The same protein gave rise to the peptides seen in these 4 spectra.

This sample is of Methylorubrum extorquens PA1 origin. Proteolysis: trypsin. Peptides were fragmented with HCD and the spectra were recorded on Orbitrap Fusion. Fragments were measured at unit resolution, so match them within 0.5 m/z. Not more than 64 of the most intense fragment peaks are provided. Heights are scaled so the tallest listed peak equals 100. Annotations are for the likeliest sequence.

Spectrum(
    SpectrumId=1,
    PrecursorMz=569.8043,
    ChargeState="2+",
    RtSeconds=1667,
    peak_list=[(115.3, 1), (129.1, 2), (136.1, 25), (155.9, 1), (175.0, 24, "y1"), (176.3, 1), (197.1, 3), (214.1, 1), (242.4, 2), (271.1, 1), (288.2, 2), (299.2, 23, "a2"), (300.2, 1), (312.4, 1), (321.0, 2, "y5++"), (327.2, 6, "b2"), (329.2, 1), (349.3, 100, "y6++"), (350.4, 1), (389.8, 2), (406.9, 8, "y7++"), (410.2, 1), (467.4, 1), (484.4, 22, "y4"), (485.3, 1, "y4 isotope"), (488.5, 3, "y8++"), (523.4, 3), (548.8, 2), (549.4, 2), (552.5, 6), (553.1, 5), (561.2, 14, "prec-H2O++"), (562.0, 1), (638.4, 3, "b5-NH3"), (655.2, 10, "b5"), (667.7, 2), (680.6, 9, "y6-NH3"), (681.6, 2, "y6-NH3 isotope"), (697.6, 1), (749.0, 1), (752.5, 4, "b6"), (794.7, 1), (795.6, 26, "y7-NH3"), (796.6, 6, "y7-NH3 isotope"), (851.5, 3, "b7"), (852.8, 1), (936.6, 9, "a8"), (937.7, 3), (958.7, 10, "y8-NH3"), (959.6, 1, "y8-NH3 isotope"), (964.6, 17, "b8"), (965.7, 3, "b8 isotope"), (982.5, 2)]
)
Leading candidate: YYDGRPVIR
Confidence: confident, 99%

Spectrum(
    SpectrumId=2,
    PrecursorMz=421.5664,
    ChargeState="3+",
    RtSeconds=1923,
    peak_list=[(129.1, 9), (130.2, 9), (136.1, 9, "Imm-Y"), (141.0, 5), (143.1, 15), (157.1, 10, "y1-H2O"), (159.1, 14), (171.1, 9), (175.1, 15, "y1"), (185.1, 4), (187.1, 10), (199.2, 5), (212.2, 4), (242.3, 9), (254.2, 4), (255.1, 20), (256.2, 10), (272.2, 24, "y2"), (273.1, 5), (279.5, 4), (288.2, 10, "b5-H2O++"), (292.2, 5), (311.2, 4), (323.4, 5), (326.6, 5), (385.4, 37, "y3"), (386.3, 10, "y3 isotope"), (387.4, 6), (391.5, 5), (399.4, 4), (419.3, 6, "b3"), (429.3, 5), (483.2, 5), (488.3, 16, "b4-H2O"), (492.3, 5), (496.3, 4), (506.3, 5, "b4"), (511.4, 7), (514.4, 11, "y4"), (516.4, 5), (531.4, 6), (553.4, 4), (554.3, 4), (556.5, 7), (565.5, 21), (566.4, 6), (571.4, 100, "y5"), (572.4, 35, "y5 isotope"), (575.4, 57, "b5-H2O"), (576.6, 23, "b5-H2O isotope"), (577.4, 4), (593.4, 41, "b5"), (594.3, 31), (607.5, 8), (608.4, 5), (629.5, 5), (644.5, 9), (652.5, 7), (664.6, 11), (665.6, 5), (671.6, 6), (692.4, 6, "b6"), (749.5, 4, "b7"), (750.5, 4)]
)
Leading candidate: RVYSSVGELPR
Confidence: confident, 99%

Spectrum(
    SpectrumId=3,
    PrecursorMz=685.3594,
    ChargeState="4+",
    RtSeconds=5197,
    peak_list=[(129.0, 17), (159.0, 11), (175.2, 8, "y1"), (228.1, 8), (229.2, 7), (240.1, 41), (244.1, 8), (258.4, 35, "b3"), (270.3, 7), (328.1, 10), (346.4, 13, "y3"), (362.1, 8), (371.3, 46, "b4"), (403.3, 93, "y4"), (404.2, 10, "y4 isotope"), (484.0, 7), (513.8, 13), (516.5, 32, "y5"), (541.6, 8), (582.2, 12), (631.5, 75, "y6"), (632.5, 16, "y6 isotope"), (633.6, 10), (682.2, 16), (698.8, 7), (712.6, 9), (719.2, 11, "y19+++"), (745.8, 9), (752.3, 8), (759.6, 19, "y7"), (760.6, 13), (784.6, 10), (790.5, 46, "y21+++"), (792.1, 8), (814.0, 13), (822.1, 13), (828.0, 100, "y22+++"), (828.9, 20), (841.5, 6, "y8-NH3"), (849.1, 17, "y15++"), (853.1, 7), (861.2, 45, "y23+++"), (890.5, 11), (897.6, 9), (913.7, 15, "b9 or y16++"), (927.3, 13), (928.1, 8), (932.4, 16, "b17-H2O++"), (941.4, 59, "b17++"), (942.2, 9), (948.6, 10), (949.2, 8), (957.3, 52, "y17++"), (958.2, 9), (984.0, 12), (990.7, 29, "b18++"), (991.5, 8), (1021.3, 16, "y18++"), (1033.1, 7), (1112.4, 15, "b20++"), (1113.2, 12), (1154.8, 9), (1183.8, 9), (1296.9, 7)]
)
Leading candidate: ASVLDVLKSEGYIRDYAVQDLGNGR
Confidence: confident, 99%

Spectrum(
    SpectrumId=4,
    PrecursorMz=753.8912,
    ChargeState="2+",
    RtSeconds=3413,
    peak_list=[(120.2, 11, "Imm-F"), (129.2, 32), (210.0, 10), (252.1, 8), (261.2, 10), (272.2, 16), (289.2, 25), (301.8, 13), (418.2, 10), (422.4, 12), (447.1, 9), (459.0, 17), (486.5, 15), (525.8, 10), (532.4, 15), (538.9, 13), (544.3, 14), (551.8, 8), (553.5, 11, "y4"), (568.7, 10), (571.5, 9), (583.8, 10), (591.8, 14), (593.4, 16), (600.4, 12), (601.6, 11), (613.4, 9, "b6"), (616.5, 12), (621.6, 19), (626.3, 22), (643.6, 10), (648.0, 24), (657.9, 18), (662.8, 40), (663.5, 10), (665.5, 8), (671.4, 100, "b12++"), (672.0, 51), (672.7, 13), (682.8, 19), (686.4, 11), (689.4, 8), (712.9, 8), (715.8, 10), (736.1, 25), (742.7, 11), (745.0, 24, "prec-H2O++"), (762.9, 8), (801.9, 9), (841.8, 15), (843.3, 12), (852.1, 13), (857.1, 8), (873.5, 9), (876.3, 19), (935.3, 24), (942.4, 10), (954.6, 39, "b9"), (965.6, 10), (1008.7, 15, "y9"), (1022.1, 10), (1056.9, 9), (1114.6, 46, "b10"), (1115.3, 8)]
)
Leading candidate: ERNVGGEVLC[Carbamidomethyl]KVF
Confidence: fairly confident, 95%

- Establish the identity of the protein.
  Small ribosomal subunit protein uS8 (rpsH, A0A1S1PAI5).

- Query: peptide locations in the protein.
  ASVLDVLKSEGYIRDYAVQDLGNGR (33-57), YYDGRPVIR (66-74), RVYSSVGELPR (85-95), ERNVGGEVLCKVF (119-131).

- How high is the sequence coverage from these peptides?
  They account for 58 of the protein's 131 residues (44%).